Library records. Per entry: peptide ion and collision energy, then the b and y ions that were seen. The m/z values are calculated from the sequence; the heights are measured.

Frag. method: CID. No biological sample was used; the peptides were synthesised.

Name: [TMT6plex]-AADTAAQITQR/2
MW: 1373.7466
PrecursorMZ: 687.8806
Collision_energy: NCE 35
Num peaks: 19
301.207 10 b1
303.178 2 y2
372.244 8 b2
404.225 4 y3
487.271 77 b3
517.309 4 y4
588.319 20 b4
645.368 5 y5
659.356 20 b5
716.405 9 y6
730.393 15 b6
787.442 24 y7
858.452 32 b7
888.490 100 y8
971.536 21 b8
1003.517 14 y9
1072.584 7 b9
1074.554 22 y10
1200.642 10 b10

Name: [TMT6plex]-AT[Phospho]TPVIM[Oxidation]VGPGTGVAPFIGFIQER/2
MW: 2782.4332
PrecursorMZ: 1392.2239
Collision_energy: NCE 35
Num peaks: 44
432.220 2 y3
482.221 4 b2
545.304 4 y4
583.269 10 b3
667.367 6 y12++
680.322 2 b4
692.373 3 y5
717.891 3 y13++
746.401 2 y14++
749.394 24 y6
779.390 6 b5
794.928 12 y15++
823.438 2 y16++
862.478 8 y7
872.973 2 y17++
892.474 21 b6
946.490 4 y18++
1003.032 3 y19++
1009.547 5 y8
1039.510 11 b7
1052.567 5 y20++
1101.093 8 y21++
1106.599 71 y9
1138.578 13 b8
1151.617 6 y22++
1177.636 43 y10
1195.599 10 b9
1242.124 3 y23++
1276.705 13 y11
1292.652 15 b10
1333.726 100 y12
1349.674 10 b11
1434.774 10 y13
1450.721 2 b12
1491.795 9 y14
1507.743 2 b13
1588.848 33 y15
1606.811 10 b14
1645.870 60 y16
1677.848 15 b15
1744.938 22 y17
1774.901 2 b16
1891.974 14 y18
1921.970 3 b17

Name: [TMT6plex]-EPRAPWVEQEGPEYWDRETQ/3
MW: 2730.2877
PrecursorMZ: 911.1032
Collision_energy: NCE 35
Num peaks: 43
342.206 2 b4++
359.213 17 b1
390.732 2 b5++
483.772 4 b6++
533.268 39 y4
597.827 26 b8++
612.367 9 b3
640.781 2 y10++
648.295 33 y5
661.856 20 b9++
683.404 4 b4
705.302 4 y11++
726.378 37 b10++
754.888 26 b11++
769.331 2 y12++
780.457 100 b5
803.415 9 b12++
833.853 11 y13++
834.374 35 y6
867.936 41 b13++
883.387 17 y14++
949.468 28 b14++
966.536 4 b6
997.437 20 y7
1042.507 13 b15++
1060.471 2 y17++
1065.604 9 b7
1100.021 76 b16++
1126.480 4 y8
1138.522 4 y18++
1178.071 9 b17++
1187.048 54 y19++
1194.647 9 b8
1223.533 17 y9
1242.593 7 b18++
1280.554 35 y10
1293.117 11 b19++
1322.705 4 b9
1409.597 7 y11
1451.748 7 b10
1508.770 4 b11
1537.655 2 y12
1666.698 2 y13

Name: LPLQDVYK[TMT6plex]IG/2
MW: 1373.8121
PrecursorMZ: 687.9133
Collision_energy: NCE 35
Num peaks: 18
211.144 4 b2
324.228 3 b3
452.287 6 b4
462.274 1 y6++
526.303 3 y7++
546.381 25 y3
567.314 11 b5
582.845 3 y8++
593.855 100 b8++
631.371 27 y9++
650.397 67 b9++
666.382 22 b6
709.445 41 y4
808.513 17 y5
829.445 4 b7
923.540 22 y6
1051.599 12 y7
1164.683 6 y8

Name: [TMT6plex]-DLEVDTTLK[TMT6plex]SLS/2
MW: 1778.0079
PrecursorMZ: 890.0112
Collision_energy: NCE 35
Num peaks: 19
345.197 26 b1
458.281 14 b2
587.324 54 b3
663.424 20 y4
686.392 21 b4
737.432 63 b9++
776.508 13 y5
780.948 85 b10++
801.419 100 b5
837.490 53 b11++
877.556 7 y6
902.467 6 b6
978.603 76 y7
1003.515 8 b7
1093.630 31 y8
1116.599 8 b8
1192.699 28 y9
1321.741 13 y10
1434.825 13 y11

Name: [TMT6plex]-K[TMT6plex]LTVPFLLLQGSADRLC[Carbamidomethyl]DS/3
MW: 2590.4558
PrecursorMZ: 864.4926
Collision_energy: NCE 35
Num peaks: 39
294.218 1 b1++
381.107 1 y3
401.284 6 b3++
450.818 10 b4++
490.709 1 y9++
499.344 2 b5++
554.738 3 y10++
572.878 17 b6++
587.428 2 b1
629.420 51 b7++
650.293 5 y5
685.962 75 b8++
700.512 3 b2
742.504 33 b9++
765.320 6 y6
797.898 10 y14++
801.560 5 b3
806.534 36 b10++
835.044 12 b11++
836.357 100 y7
846.425 17 y15++
878.560 2 b12++
900.628 10 b4
923.389 8 y8
971.593 8 b14++
980.410 29 y9
997.681 1 b5
1003.025 4 y18++
1049.643 10 b15++
1106.185 18 b16++
1108.469 14 y10
1144.749 2 b6
1186.200 9 b17++
1221.553 9 y11
1257.833 3 b7
1334.637 4 y12
1370.918 3 b8
1484.002 2 b9
1691.842 2 y15

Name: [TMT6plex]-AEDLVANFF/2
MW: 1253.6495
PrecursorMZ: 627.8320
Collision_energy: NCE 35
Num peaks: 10
313.155 6 y2
427.198 2 y3
430.250 1 b2
498.235 6 y4
545.277 100 b3
597.303 13 y5
658.361 2 b4
757.429 16 b5
828.466 6 b6
942.509 15 b7

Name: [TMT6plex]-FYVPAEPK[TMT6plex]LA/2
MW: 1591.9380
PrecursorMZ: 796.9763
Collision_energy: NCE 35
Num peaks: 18
377.239 14 b1
477.795 1 y7++
527.329 1 y8++
540.302 48 b2
560.397 1 y3
608.861 1 y9++
639.370 70 b3
657.450 51 y4
695.910 15 b8++
736.423 4 b4
752.452 20 b9++
786.492 4 y5
807.460 4 b5
857.529 4 y6
936.503 25 b6
954.582 100 y7
1053.651 15 y8
1216.714 14 y9